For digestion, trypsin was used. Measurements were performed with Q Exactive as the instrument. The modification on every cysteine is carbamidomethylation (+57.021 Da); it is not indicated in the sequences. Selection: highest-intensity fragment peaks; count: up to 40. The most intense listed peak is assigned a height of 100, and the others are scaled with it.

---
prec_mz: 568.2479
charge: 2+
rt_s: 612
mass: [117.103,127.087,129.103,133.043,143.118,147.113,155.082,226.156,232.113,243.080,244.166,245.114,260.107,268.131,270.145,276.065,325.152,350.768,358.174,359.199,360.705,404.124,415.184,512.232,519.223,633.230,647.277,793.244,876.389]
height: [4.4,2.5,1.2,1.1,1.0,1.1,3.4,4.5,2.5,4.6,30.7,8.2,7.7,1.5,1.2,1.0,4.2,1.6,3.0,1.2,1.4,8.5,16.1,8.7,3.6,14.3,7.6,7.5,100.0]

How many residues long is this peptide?
It contains 9 residues.

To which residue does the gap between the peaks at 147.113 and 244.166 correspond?
Between the peaks lies a gap of 97.053, matching proline (P), for which the residue mass is 97.053.

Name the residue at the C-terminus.
K, that is, lysine.

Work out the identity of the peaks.
147.113: y1; 244.166: y2; 359.199: y3; 519.223: y4; 647.277: y5; 876.389: y7; 260.107: b2; 129.103: y1-H2O; 226.156: y2-H2O; 232.113: a2; 276.065: CD internal; 358.174: TQQ internal; 404.124: QCD internal; 133.043: imm. C(cam)

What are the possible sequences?
VCTQQCDPK
Conf.: firm

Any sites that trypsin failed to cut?
Missed cleavages: none.

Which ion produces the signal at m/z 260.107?
The peak at m/z 260.107 is b2: the first 2 residues (VC), charge 1+.

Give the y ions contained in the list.
y1, y2, y3, y4, y5 and y7.